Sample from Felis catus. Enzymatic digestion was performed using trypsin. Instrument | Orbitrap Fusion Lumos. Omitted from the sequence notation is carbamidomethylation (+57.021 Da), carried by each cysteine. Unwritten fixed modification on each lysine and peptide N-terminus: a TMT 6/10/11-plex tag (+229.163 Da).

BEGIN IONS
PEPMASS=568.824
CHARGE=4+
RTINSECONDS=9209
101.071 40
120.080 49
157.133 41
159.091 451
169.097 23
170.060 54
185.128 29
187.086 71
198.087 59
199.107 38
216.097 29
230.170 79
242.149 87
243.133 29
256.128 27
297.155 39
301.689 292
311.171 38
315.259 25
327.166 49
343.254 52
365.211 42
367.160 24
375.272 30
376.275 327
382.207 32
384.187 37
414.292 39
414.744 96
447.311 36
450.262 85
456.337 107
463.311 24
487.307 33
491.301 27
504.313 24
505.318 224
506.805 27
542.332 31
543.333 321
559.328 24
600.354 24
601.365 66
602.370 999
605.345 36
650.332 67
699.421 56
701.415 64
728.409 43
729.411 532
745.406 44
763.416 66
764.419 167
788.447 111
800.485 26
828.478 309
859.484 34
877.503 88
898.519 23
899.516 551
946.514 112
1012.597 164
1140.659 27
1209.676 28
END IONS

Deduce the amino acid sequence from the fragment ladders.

The precursor ion at m/z 568.824 carries charge 4+, so its neutral mass is 2271.267 Da.

y series read C-terminus first; origin at water plus a proton (19.018):
y1 376.275: +357.257 = K(+229.16)
y2 505.318: +129.043 = E
y3 602.370: +97.052 = P
y4 788.447: +186.077 = W
y5 859.484: +71.037 = A
y6 946.514: +87.030 = S
Delta mass, final y ion to intact peptide (MH+): 1325.76 = an open gap

The b-ion series, read from the N-terminus, with a start of 1.007 (one proton):
b1 343.254: +342.247 = L/I with the terminal +229.16
b2 414.292: +71.038 = A
b3 543.333: +129.041 = E
b4 729.411: +186.078 = W
b5 828.478: +99.067 = V
b6 899.516: +71.038 = A
b7 1012.597: +113.081 = L/I
b8 1140.659: +128.062 = Q

Across the two ladders, b 1140.659 to the complement of y 946.514: 186.11 = maybe S + V; order not shown

So far the sequence reads LAEWVALQ[gap 186.11]SAWPEK, with masses in place of the unread parts. Leu and Ile weigh the same, so both are written L.

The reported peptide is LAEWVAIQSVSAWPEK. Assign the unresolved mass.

SV accounts for the 186.11 gap (calc. 186.100).
Peptide mass: 2271.267 Da (calculated).

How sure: near certain
Marked peaks: 376.275 = y1; 505.318 = y2; 602.370 = y3; 301.689 = y3++; 788.447 = y4; 859.484 = y5; 946.514 = y6; 343.254 = b1; 414.292 = b2; 543.333 = b3; 729.411 = b4; 828.478 = b5; 899.516 = b6; 1012.597 = b7; 1140.659 = b8; 487.307 = y2-H2O; 1209.676 = b9-H2O; 315.259 = a1; 701.415 = a4; 800.485 = a5; 157.133 = internal-AI-CO; 185.128 = internal-AI; 198.087 = internal-QS-H2O; 216.097 = internal-QS; 242.149 = internal-IQ; 101.071 = immonium Q; 159.091 = immonium W; 230.170 = cleaved tag